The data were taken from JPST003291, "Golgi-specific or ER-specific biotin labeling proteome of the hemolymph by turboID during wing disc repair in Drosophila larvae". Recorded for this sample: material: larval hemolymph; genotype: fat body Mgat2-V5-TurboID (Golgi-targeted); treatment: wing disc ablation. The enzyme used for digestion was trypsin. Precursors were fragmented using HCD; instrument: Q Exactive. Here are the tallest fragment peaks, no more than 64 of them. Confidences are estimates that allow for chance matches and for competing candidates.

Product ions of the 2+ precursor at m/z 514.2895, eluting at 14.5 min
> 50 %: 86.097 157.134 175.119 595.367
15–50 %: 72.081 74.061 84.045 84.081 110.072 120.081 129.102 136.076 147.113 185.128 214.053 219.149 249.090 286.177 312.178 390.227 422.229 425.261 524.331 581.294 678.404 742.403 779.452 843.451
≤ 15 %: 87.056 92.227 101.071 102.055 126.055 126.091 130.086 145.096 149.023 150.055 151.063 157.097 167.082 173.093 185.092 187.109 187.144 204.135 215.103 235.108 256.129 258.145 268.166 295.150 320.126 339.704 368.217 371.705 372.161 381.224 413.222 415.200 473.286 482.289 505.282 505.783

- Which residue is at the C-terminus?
  Arginine, i.e. R.

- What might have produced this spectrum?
  ALTM(ox)AVIHR
Reliability: almost certain, 99%

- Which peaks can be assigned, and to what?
  m/z 157.134: a2
m/z 86.097: immonium L/I
m/z 595.367: y5
m/z 175.119: y1
m/z 425.261: y3
m/z 185.128: b2
m/z 779.452: y7-CH4SO
m/z 524.331: y4
m/z 422.229: y7++
m/z 110.072: immonium H
m/z 678.404: y6-CH4SO
m/z 312.178: y2
m/z 843.451: y7
m/z 390.227: y7-CH4SO++
m/z 74.061: immonium T
m/z 742.403: y6
m/z 72.081: immonium V
m/z 249.090: int(TM(ox))
m/z 286.177: b3
m/z 371.705: y6++
m/z 320.126: int(TM(ox)A)
m/z 339.704: y6-CH4SO++
m/z 268.166: b3-H2O
m/z 482.289: precursor-CH4SO++
m/z 413.222: y7-H2O++
m/z 295.150: y2-NH3
m/z 415.200: b4-H2O
m/z 505.282: precursor-H2O++

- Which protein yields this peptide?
  Larval serum protein 1 beta chain (Lsp1beta, P11996), residues 141 to 149.